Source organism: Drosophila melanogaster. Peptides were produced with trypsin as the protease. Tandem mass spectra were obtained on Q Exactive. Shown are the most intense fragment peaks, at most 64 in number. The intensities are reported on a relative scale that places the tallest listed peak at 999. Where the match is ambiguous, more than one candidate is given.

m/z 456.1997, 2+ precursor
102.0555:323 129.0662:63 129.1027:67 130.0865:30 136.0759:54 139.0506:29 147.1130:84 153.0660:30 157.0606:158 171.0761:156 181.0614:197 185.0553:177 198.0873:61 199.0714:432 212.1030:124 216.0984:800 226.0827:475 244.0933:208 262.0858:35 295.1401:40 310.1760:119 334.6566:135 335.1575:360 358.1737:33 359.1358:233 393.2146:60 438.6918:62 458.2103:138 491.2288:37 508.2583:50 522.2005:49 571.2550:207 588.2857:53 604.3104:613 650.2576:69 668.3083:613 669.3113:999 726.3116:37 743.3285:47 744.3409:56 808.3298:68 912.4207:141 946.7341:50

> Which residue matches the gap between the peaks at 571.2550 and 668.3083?
The step is 97.0533; proline (P) has residue mass 97.0528 and matches it.

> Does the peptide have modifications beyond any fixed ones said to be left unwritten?
Yes, report oxidation on M5.

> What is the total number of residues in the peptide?
7 amino acid residues.

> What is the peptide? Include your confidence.
NEPNM[Oxidation]YK
ID confidence: 95%

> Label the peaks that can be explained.
a2 = 216.0984 | y5 = 668.3083 | y5-CH4SO = 604.3104 | b2-H2O = 226.0827 | imm E = 102.0555 | internal PNM[Oxidation] = 359.1358 | b2 = 244.0933 | y4 = 571.2550 | y5^2 = 334.6566 | y2 = 310.1760 | y1 = 147.1130 | y1-H2O = 129.1027 | y3-CH4SO = 393.2146 | imm Y = 136.0759 | internal PNM[Oxidation]Y = 522.2005 | y1-NH3 = 130.0865